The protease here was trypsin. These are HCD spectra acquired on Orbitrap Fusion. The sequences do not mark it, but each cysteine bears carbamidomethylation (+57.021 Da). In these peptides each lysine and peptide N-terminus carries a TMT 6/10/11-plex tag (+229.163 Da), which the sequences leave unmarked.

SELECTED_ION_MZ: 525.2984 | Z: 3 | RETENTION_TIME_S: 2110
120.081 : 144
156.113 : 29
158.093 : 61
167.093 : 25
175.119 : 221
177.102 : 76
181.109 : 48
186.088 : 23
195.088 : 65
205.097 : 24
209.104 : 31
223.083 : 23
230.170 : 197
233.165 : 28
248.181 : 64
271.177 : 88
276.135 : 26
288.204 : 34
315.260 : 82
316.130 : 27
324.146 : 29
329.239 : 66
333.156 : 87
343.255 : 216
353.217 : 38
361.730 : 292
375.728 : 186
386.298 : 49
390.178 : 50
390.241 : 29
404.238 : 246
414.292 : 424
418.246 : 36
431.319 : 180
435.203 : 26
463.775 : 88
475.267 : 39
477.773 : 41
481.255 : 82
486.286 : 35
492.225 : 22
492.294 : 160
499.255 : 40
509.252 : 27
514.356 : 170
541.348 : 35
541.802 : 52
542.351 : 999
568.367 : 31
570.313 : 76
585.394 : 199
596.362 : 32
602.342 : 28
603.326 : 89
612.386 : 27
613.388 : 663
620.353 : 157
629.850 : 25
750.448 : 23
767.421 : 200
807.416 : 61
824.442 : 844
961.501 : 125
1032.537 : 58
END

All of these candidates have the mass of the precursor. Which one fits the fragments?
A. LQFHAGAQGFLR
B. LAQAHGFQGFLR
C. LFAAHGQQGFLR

Best fit: B
Matched b and y ions stand at 8 for A, 19 for B and 8 for C.

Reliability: near certain
Fragment ions: imm F 120.081; y1-NH3 158.093; int(HG-CO) 167.093; y1 175.119; int(GF-CO) 177.102; int(AH-CO) 181.109; int(QG) 186.088; int(HG) 195.088; int(GF) 205.097; int(AH) 209.104; intact tag 230.170; y2-NH3 271.177; int(FQ) 276.135; y2 288.204; a1 315.260; int(GFQ) 333.156; b1 343.255; b5^2 375.728; a2 386.298; int(GFQG) 390.178; b6^2 404.238; b2 414.292; y3-NH3 418.246; y4-NH3 475.267; b7^2 477.773; y8^2 481.255; y4 492.294; a3 514.356; b8^2 541.802; b3 542.351; b9^2 570.313; a4 585.394; b4-NH3 596.362; y5-NH3 603.326; b4 613.388; y5 620.353; b5 750.448; y6 767.421; y7-NH3 807.416; y7 824.442; y8 961.501; y9 1032.537